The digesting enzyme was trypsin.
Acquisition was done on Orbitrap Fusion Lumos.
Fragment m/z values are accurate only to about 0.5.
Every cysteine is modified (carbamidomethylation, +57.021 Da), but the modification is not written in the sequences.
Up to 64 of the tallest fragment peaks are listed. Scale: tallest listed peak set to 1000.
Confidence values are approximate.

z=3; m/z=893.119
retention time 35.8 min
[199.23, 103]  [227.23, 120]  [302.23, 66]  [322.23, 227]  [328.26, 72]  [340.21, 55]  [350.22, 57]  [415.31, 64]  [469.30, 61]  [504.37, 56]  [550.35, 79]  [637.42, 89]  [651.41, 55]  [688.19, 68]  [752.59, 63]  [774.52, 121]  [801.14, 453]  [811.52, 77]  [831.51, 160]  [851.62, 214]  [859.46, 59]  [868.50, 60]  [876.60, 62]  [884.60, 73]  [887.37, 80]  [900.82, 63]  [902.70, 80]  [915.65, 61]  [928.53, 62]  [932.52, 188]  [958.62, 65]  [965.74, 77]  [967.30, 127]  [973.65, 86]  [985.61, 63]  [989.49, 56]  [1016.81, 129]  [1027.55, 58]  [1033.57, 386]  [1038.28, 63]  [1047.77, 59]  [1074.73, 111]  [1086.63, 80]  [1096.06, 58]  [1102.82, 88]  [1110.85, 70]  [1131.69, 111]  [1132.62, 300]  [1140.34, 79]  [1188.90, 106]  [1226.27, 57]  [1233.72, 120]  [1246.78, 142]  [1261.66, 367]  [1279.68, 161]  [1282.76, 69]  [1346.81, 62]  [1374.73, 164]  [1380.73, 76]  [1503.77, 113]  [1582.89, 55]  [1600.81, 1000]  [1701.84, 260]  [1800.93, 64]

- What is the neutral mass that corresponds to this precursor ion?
  2676.335 Da, from (m/z − 1.00728) × 3.

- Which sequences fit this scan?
  ILTEAGYEVTPEIEVTTGHSLDFR (prob. 0.99)

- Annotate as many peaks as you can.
  322.23 [y2+]; 550.35 [y4+]; 637.42 [y5+]; 774.52 [y6+]; 831.51 [y7+]; 932.52 [y8+]; 1033.57 [y9+]; 1132.62 [y10+]; 1261.66 [y11+]; 1374.73 [y12+]; 688.19 [y12++]; 1503.77 [y13+]; 752.59 [y13++]; 1600.81 [y14+]; 801.14 [y14++]; 1701.84 [y15+]; 851.62 [y15++]; 1800.93 [y16+]; 965.74 [y17++]; 1226.27 [y22++]; 1282.76 [y23++]; 227.23 [b2+]; 328.26 [b3+]; 1582.89 [y14-H2O+]; 859.46 [b8-H2O+]; 958.62 [b9-H2O+]; 199.23 [a2+]; 887.37 [precursor-H2O+++]

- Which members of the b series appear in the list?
  b2 and b3.

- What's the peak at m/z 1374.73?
  The signal at m/z 1374.73 is annotated y12+: the last 12 residues (IEVTTGHSLDFR), charge 1+.

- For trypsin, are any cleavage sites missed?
  None were missed.